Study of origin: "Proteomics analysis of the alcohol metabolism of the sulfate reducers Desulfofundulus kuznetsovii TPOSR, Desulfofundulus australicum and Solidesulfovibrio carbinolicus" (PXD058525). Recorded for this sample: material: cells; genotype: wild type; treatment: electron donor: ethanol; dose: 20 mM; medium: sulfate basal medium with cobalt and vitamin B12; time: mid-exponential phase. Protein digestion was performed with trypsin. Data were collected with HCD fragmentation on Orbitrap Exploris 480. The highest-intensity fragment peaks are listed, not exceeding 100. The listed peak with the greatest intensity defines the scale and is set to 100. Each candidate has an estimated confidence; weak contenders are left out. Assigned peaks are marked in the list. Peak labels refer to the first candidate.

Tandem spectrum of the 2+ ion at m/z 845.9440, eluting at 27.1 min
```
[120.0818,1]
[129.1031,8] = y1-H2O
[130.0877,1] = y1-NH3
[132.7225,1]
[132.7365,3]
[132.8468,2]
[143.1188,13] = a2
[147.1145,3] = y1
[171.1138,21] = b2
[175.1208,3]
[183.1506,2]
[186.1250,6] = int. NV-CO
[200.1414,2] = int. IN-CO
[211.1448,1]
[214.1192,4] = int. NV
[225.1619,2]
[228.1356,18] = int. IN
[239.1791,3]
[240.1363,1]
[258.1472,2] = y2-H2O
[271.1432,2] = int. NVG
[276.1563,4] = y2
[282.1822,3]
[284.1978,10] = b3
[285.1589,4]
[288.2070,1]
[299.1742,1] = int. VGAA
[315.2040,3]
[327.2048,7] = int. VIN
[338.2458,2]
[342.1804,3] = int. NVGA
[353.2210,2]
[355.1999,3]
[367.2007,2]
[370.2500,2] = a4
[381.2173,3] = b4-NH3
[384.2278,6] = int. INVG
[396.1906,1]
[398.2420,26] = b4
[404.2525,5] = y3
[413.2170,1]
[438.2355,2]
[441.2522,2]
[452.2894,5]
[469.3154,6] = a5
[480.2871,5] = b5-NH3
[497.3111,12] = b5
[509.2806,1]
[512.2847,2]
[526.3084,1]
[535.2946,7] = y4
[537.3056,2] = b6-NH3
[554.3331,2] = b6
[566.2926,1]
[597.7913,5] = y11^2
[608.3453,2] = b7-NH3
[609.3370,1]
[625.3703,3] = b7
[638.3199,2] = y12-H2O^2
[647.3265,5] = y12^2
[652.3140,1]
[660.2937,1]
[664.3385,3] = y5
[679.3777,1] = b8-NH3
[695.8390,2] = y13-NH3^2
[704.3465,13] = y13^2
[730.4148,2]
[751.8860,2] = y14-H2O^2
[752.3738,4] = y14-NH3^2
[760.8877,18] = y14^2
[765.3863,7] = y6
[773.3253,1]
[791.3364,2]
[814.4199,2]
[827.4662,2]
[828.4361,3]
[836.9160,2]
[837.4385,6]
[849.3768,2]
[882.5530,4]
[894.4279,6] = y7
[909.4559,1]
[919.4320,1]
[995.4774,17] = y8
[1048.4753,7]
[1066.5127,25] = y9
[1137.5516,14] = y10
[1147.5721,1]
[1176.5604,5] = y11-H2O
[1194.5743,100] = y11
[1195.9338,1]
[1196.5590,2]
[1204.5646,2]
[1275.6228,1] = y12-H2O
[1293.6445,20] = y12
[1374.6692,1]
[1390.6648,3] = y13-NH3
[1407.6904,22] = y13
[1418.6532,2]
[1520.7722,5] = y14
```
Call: AVINVGAATETEMKEK (confidence 99%)
Modifications: none; Molecular formula: C71H123N19O26S; Theoretical neutral mass: 1689.8607 Da; Error: +7.5 ppm; Share of listed intensity explained: 82%; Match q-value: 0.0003; Source protein: Chaperonin GroEL (groL, A0A4V0YRB5); Location: 377-392; Peptide ends: one end was not made by the enzyme; Order not fixed by the main ion series: A1-V2